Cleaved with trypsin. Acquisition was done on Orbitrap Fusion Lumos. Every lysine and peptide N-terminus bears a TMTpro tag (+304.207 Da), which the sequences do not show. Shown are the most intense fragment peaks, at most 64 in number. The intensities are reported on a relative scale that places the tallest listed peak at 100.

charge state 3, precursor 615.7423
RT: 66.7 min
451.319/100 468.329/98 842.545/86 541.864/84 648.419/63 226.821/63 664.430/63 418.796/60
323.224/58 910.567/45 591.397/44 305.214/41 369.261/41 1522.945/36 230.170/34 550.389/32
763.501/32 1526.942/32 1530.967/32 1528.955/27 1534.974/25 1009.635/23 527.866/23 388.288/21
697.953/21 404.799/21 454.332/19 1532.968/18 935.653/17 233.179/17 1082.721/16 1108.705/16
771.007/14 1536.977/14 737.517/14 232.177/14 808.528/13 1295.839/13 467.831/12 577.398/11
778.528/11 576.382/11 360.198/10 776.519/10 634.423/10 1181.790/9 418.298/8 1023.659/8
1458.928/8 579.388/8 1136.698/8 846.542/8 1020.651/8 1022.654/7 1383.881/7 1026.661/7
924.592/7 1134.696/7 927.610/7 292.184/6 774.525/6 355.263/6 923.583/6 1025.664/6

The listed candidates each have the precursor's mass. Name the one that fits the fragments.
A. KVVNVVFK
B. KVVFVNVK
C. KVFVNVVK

Select B (KVVFVNVK).

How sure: 0.99
Fragment matches: 305.214 (intact tag), 369.261 (b1++), 418.796 (b2++), 451.319 (y1), 468.329 (b3++), 541.864 (b4++), 550.389 (y2), 591.397 (b5++), 648.419 (b6++), 664.430 (y3), 697.953 (b7++), 737.517 (b1), 763.501 (y4), 910.567 (y5), 935.653 (b3), 1009.635 (y6), 1082.721 (b4), 1108.705 (y7), 1181.790 (b5), 1295.839 (b6)